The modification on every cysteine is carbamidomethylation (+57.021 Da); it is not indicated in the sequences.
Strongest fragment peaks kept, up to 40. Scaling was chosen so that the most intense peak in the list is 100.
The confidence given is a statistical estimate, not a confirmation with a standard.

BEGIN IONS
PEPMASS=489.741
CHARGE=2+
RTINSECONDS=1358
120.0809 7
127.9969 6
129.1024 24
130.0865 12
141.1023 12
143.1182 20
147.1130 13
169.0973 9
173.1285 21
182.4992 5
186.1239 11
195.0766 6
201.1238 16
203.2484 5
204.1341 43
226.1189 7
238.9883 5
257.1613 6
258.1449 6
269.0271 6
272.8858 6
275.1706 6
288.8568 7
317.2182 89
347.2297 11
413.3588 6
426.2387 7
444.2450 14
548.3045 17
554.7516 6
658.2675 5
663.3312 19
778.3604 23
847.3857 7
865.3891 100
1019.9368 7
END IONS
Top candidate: LSDDEK[Carbamyl]TK (0.90)
PTMs: carbamylation on K6 | Molecular formula: C39H67N11O18 | Calculated mass: 977.4666 Da | Intensity explained: 44% | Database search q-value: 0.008 | Precursor neutral mass: 977.467 Da
Explained peaks:
- 865.3891: y7+
- 129.1024: y1-H2O+
- 778.3604: y6+
- 173.1285: a2+
- 663.3312: y5+
- 548.3045: y4+
- 201.1238: b2+
- 147.1130: y1+
- 130.0865: y1-NH3+
- 847.3857: y7-H2O+

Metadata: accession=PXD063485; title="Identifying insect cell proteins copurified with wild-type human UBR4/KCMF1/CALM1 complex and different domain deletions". Sampled organism(s): Trichoplusia ni. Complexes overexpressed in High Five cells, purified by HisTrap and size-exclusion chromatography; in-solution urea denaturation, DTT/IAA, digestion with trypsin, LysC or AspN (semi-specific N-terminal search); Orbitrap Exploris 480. Protein digestion was performed with trypsin. Fragmentation by HCD; spectra measured on Orbitrap Exploris 480.